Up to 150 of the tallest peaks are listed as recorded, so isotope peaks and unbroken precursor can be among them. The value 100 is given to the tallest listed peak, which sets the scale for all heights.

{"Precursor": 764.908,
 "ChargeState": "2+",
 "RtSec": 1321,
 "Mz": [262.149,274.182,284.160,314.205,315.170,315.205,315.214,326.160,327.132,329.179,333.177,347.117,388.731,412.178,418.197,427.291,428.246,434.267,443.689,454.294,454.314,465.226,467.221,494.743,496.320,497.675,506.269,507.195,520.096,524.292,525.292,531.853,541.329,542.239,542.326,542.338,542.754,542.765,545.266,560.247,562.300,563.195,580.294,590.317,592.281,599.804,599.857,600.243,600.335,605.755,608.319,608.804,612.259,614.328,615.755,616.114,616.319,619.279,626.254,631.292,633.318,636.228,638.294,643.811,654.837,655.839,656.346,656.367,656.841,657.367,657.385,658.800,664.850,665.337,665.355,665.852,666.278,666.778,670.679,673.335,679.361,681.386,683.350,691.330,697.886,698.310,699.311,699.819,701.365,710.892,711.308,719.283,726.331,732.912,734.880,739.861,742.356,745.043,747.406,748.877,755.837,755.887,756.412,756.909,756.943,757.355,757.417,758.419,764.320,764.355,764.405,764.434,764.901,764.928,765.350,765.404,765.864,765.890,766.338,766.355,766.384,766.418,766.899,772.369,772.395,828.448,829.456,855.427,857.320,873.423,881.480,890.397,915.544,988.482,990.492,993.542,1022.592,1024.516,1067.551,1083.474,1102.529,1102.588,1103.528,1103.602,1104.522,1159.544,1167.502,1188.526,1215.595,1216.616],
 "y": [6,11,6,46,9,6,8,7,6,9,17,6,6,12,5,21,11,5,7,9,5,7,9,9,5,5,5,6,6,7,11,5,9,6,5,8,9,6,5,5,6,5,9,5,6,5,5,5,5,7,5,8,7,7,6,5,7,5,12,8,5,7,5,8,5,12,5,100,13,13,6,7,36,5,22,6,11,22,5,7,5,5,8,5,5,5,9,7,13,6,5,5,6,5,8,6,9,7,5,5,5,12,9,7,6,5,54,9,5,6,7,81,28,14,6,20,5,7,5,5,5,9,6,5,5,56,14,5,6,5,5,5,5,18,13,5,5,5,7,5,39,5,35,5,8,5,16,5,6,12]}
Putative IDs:
1. SILLNC(+57.02)ATPDAVVR - 0.99
Mods: carbamidomethylation on C6
Formula: C65H113N19O21S
Intensity explained: 42%
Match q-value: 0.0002
Protein's organism: Homo sapiens
Observed mass: 1527.801 Da
Residues the ladder does not order: S1-I2, P9-V12, V13-R14
Peak annotations:
274.182  y2
314.205  b3
427.291  b4
494.743  y9^2+
541.329  b5
542.765  y10-18^2+
599.804  y11-17^2+
608.319  y11^2+
655.839  y12-18^2+
656.346  y12-18^2+ isotope
656.367  y6
657.367  y6 isotope
664.850  y12^2+
665.355  y12^2+ isotope
665.852  y12^2+ 2nd isotope
683.350  b6-18
701.365  b6
755.887  prec-18^2+
757.417  y7
758.419  y7 isotope
764.901  prec^2+
765.404  prec^2+ isotope
772.395  b7
828.448  y8
829.456  y8 isotope
855.427  b8-18
988.482  y9
1102.529  y10
1103.528  y10 isotope
1104.522  y10 2nd isotope
1215.595  y11

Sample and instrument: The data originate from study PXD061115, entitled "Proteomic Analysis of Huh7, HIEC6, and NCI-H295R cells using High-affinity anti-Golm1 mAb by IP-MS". Source species: Homo sapiens. Sample conditions: strain: HIEC-6; treatment: control IgG pull-down; extract: immunoprecipitation. Proteolytic enzyme: trypsin. Mass spectrometer used: Bruker Daltonics timsTOF series.